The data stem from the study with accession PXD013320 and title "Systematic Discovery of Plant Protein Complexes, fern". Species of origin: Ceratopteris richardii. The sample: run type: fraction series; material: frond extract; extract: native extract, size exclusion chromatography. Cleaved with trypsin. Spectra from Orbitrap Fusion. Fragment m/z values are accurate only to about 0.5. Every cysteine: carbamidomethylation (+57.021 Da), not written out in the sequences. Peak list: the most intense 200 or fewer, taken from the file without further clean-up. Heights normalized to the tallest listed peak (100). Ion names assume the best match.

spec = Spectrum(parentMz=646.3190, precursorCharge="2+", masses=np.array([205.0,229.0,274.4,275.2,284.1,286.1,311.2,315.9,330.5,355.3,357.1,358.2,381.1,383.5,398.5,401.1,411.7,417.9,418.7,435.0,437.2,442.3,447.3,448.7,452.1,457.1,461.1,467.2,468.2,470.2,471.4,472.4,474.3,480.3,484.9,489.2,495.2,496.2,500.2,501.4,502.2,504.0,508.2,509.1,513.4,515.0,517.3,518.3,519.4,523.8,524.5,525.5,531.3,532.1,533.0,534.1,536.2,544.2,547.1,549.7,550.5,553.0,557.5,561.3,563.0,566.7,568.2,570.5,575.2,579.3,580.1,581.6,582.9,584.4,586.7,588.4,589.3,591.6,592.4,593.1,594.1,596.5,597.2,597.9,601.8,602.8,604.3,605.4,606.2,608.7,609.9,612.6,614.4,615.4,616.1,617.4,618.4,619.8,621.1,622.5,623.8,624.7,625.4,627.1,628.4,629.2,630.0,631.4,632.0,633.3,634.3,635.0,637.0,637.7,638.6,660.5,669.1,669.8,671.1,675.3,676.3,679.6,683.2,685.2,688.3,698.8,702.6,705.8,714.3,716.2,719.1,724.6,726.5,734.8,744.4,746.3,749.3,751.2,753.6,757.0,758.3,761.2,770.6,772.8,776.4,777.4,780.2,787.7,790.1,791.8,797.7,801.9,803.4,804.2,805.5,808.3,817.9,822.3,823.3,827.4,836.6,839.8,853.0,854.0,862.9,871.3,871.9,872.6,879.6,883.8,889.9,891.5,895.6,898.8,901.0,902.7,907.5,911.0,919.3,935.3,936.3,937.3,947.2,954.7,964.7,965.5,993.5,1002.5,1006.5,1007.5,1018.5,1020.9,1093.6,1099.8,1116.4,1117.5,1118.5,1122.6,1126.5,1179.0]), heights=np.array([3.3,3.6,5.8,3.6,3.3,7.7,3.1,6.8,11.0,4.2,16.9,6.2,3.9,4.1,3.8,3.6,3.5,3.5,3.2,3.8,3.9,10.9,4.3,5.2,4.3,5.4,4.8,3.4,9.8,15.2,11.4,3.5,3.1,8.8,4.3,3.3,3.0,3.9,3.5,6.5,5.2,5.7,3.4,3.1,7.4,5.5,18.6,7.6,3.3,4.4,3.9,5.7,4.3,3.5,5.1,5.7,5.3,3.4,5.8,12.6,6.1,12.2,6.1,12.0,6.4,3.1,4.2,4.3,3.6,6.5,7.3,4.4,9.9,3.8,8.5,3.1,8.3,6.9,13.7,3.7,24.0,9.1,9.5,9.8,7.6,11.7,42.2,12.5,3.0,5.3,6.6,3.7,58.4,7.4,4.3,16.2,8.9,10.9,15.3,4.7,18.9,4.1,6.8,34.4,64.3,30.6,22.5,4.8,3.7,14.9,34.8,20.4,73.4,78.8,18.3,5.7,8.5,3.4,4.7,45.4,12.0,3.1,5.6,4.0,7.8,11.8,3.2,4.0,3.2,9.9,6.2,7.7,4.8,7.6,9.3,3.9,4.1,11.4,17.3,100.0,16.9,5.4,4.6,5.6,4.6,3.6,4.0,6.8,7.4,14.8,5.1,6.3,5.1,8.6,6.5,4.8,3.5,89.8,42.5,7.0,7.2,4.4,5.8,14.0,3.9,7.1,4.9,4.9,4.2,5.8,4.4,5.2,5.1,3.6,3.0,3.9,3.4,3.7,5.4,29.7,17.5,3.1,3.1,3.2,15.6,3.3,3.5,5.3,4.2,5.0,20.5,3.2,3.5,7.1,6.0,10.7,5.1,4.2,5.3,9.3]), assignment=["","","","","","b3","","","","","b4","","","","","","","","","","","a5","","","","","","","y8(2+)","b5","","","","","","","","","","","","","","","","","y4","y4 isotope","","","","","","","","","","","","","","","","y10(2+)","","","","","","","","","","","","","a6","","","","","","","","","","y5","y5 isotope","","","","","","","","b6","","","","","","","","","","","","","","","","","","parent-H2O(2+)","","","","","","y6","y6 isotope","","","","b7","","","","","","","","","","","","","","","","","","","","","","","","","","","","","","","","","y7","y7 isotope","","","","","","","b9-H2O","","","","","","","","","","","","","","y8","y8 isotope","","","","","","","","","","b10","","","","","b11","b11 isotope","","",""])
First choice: IGDALM[Oxidation]ASNEVR
Confidence: 0.99
Elemental formula: C52H90N16O20S | Calculated monoisotopic mass: 1290.6238 Da | Error: -0.3 ppm | Matched intensity: 27% | Cleavages seen: 9 of 11 | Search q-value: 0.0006 | Order taken from the database: I1-G2, N9-E10